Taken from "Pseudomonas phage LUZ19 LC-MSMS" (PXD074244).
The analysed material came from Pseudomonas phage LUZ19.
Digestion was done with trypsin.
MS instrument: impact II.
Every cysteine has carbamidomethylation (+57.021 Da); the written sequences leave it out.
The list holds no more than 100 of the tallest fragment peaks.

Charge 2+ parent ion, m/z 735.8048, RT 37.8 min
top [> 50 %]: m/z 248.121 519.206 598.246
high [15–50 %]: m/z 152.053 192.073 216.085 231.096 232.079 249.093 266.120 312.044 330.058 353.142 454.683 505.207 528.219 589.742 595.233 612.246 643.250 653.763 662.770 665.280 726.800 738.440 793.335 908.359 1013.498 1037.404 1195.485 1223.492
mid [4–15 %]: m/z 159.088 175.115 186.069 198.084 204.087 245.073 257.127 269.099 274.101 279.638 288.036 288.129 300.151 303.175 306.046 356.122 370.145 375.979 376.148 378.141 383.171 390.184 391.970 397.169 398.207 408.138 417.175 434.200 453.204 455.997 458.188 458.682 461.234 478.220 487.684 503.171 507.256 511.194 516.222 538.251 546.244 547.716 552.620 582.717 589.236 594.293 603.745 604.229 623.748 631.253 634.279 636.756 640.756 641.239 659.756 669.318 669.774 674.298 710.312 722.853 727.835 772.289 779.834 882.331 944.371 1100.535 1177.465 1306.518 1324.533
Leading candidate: HQFDHQDEWTQ
Confidence in the match: 99%
Mods: none | Chemical formula: C64H83N19O22 | Monoisotopic mass: 1469.5960 Da | Intensity explained: 39% | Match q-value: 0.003 | Protein: Major capsid protein (gp32, A9J7B7) | Precursor neutral mass: 1469.595 Da | Termini: one end was not made by the enzyme
Identified fragments: 519.206 b8²⁺, 248.121 y2, 1037.404 b8, 612.246 b9²⁺, 662.770 b10²⁺, 454.683 b7²⁺, 528.219 b4, 266.120 b2, 908.359 b7, 793.335 b6, 653.763 b10-H2O²⁺, 1195.485 a9, 1223.492 b9, 665.280 b5, 726.800 parent-H2O²⁺, 231.096 y2-NH3, 1324.533 b10, 417.175 y3-NH3, 397.169 b6²⁺, 434.200 y3, 1306.518 b10-H2O, 603.745 b9-NH3²⁺, 511.194 b4-NH3